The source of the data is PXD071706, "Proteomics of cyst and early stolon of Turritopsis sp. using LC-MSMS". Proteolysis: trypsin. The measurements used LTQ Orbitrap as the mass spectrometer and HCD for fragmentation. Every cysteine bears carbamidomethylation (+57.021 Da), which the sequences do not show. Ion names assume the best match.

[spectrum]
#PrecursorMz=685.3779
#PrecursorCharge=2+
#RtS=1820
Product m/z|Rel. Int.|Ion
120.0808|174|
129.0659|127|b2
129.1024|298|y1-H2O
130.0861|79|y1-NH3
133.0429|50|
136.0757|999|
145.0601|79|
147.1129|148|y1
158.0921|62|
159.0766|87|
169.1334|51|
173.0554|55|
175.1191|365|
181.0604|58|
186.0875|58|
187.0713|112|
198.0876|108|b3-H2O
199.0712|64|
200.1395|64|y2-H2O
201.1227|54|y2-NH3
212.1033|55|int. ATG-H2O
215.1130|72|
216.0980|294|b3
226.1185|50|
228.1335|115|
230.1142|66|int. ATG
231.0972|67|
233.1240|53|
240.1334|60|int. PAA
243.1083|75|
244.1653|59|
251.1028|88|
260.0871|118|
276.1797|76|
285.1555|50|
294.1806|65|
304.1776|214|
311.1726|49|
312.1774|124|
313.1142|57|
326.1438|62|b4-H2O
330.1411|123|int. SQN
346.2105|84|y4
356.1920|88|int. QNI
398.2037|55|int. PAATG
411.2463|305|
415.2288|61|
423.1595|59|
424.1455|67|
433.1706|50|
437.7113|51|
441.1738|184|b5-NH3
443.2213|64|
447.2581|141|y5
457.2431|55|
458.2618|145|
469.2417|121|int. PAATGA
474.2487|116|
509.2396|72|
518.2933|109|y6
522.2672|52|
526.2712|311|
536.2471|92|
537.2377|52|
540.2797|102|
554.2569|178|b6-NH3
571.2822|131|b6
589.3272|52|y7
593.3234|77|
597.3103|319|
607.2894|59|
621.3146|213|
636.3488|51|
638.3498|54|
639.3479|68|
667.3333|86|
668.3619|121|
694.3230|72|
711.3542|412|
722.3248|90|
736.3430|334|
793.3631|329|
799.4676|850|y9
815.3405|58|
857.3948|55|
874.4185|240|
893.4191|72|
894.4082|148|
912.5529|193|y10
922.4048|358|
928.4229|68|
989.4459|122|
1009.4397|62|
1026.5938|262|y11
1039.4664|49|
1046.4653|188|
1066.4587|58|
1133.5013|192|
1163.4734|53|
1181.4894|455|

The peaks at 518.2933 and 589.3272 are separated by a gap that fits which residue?
The interval measures 71.0339 and matches alanine (A), residue mass 71.0371.

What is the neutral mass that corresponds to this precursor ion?
First m/z − 1.00728, then × 2: 1368.741 Da.

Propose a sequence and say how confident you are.
GASQNIIPAATGAAK [99%]

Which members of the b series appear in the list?
b2, b3 and b6.

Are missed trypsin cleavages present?
Count: 0.

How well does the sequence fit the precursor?
The calculated m/z is 685.3753, so the error is +3.7 ppm.

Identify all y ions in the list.
y1, y4, y5, y6, y7, y9, y10 and y11.